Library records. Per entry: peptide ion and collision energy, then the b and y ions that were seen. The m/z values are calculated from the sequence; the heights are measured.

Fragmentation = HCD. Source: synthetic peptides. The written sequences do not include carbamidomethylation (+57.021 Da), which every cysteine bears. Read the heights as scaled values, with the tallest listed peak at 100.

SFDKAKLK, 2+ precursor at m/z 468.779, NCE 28
* m=147.113;h=32 "y1"
* m=235.108;h=28 "b2"
* m=260.197;h=16 "y2"
* m=294.216;h=3 "y5^2+"
* m=350.135;h=15 "b3"
* m=351.729;h=21 "y6^2+"
* m=388.292;h=7 "y3"
* m=395.727;h=3 "b7^2+"
* m=425.263;h=31 "y7^2+"
* m=459.329;h=30 "y4"
* m=478.230;h=7 "b4"
* m=549.267;h=16 "b5"
* m=587.424;h=30 "y5"
* m=677.362;h=16 "b6"
* m=702.451;h=100 "y6"
* m=790.446;h=29 "b7"
* m=849.519;h=4 "y7"

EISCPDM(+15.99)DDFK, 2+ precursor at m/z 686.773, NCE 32
* m=147.113;h=10 "y1"
* m=243.134;h=13 "b2"
* m=294.181;h=14 "y2"
* m=330.166;h=2 "b3"
* m=409.208;h=6 "y3"
* m=442.179;h=15 "y7^2+"
* m=490.197;h=1 "b4"
* m=522.194;h=9 "y8^2+"
* m=524.235;h=6 "y4"
* m=671.271;h=11 "y5"
* m=786.297;h=7 "y6"
* m=883.350;h=100 "y7"
* m=1043.381;h=8 "y8"
* m=1130.413;h=30 "y9"

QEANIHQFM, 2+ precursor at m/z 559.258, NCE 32
* m=150.058;h=100 "y1"
* m=258.108;h=22 "b2"
* m=297.127;h=31 "y2"
* m=329.146;h=9 "b3"
* m=338.168;h=39 "y5^2+"
* m=411.199;h=9 "b7^2+"
* m=425.185;h=37 "y3"
* m=562.244;h=40 "y4"
* m=675.328;h=69 "y5"
* m=693.331;h=24 "b6"
* m=789.371;h=20 "y6"
* m=821.390;h=8 "b7"
* m=860.408;h=40 "y7"

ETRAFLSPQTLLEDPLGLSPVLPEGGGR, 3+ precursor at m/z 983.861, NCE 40
* m=175.119;h=27 "y1"
* m=232.140;h=4 "y2"
* m=286.643;h=5 "y6^2+"
* m=289.162;h=5 "y3"
* m=346.183;h=43 "y4"
* m=387.199;h=6 "b3"
* m=458.236;h=5 "b4"
* m=475.226;h=7 "y5"
* m=515.769;h=3 "b9^2+"
* m=566.293;h=12 "b10^2+"
* m=572.279;h=100 "y6"
* m=605.304;h=11 "b5"
* m=685.363;h=25 "y7"
* m=718.388;h=21 "b6"
* m=784.431;h=8 "y8"
* m=805.420;h=55 "b7"
* m=881.484;h=96 "y9"
* m=902.473;h=3 "b8"
* m=968.516;h=53 "y10"
* m=1030.532;h=13 "b9"
* m=1081.600;h=15 "y11"
* m=1131.579;h=15 "b10"
* m=1138.621;h=31 "y12"
* m=1244.663;h=8 "b11"
* m=1251.706;h=9 "y13"
* m=1348.758;h=40 "y14"
* m=1357.747;h=6 "b12"
* m=1463.785;h=3 "y15"
* m=1486.790;h=8 "b13"
* m=1592.828;h=4 "y16"
* m=1601.817;h=26 "b14"

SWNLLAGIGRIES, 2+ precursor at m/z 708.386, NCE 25
* m=106.050;h=1 "y1"
* m=235.092;h=5 "y2"
* m=274.119;h=33 "b2"
* m=348.177;h=5 "y3"
* m=388.162;h=41 "b3"
* m=458.267;h=1 "y9^2+"
* m=501.246;h=46 "b4"
* m=504.278;h=8 "y4"
* m=514.809;h=1 "y10^2+"
* m=534.801;h=15 "b10^2+"
* m=561.299;h=49 "y5"
* m=571.830;h=1 "y11^2+"
* m=591.343;h=2 "b11^2+"
* m=614.330;h=21 "b5"
* m=655.864;h=6 "b12^2+"
* m=664.870;h=1 "y12^2+"
* m=674.383;h=13 "y6"
* m=685.367;h=17 "b6"
* m=731.405;h=92 "y7"
* m=742.388;h=7 "b7"
* m=802.442;h=100 "y8"
* m=855.472;h=6 "b8"
* m=912.494;h=2 "b9"
* m=915.526;h=52 "y9"
* m=1028.610;h=13 "y10"
* m=1068.595;h=10 "b10"
* m=1142.653;h=19 "y11"
* m=1181.679;h=9 "b11"
* m=1310.722;h=1 "b12"

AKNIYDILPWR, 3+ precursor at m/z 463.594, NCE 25
* m=175.119;h=5 "y1"
* m=200.139;h=3 "b2"
* m=229.629;h=16 "y3^2+"
* m=286.171;h=4 "y4^2+"
* m=295.668;h=1 "b5^2+"
* m=314.182;h=1 "b3"
* m=342.713;h=1 "y5^2+"
* m=353.182;h=3 "b6^2+"
* m=361.198;h=4 "y2"
* m=409.724;h=1 "b7^2+"
* m=427.266;h=3 "b4"
* m=458.251;h=100 "y3"
* m=514.792;h=1 "b9^2+"
* m=571.335;h=15 "y4"
* m=590.330;h=2 "b5"
* m=684.419;h=3 "y5"
* m=705.357;h=20 "b6"
* m=799.446;h=3 "y6"
* m=818.441;h=30 "b7"
* m=931.525;h=2 "b8"
* m=962.509;h=1 "y7"

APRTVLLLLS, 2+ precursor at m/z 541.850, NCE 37
* m=106.050;h=4 "y1"
* m=219.134;h=15 "y2"
* m=319.703;h=3 "b6^2+"
* m=376.245;h=3 "b7^2+"
* m=426.246;h=1 "b4"
* m=525.314;h=5 "b5"
* m=638.398;h=36 "b6"
* m=751.482;h=100 "b7"
* m=864.567;h=81 "b8"

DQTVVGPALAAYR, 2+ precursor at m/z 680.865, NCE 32
* m=175.119;h=4 "y1"
* m=244.093;h=40 "b2"
* m=338.182;h=2 "y2"
* m=345.140;h=27 "b3"
* m=381.219;h=2 "y7^2+"
* m=409.219;h=2 "y3"
* m=409.730;h=1 "y8^2+"
* m=444.209;h=9 "b4"
* m=459.264;h=1 "y9^2+"
* m=480.257;h=7 "y4"
* m=543.277;h=2 "b5"
* m=559.322;h=1 "y11^2+"
* m=593.341;h=3 "y5"
* m=600.299;h=1 "b6"
* m=664.378;h=1 "y6"
* m=761.430;h=35 "y7"
* m=818.452;h=98 "y8"
* m=917.520;h=100 "y9"
* m=1016.589;h=19 "y10"
* m=1117.636;h=19 "y11"